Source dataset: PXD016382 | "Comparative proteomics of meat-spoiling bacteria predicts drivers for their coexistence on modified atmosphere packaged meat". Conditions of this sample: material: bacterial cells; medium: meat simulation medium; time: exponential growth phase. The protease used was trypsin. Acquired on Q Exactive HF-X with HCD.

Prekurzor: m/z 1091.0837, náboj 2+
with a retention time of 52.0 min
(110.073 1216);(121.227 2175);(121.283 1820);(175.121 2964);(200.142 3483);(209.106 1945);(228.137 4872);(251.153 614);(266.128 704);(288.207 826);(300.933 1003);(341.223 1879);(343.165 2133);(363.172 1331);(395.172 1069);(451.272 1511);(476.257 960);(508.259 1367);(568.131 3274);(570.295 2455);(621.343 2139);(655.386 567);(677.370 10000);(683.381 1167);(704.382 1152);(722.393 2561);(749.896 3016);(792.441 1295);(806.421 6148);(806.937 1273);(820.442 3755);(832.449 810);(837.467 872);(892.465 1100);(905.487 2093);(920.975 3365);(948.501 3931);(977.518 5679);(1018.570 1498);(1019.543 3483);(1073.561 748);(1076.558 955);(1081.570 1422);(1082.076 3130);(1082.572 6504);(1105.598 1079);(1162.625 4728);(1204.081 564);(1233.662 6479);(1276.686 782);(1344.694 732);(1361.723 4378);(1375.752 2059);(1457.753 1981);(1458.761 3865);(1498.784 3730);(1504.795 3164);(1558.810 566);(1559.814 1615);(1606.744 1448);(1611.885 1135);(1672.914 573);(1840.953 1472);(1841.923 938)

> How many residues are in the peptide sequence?
Its length is 20 residues.

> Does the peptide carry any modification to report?
None.

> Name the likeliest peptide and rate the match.
NIIGGDIHQAGSLVEPEYLR, near certain

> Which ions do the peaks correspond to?
677.37 → y5
1082.57 → prec-NH3 2+
1233.66 → y11
806.42 → y6
977.52 → y18 2+
228.14 → b2
1162.63 → y10
1361.72 → y12
948.50 → b9
820.44 → b8
1498.78 → y13
200.14 → a2
1019.54 → b10
920.98 → y17 2+
1504.80 → b15
1082.08 → prec-H2O 2+
749.90 → y13 2+
175.12 → y1
570.30 → b6
343.17 → IGGD internal
905.49 → y7
1375.75 → b14
341.22 → b3
451.27 → y3
1018.57 → y8
1840.95 → y17
792.44 → a8
110.07 → immonium H
683.38 → b7
892.47 → y16 2+
1105.60 → y9
1076.56 → b11
288.21 → y2
1276.69 → b13
1344.69 → y12-NH3
266.13 → HQ internal
251.15 → IH internal
655.39 → a7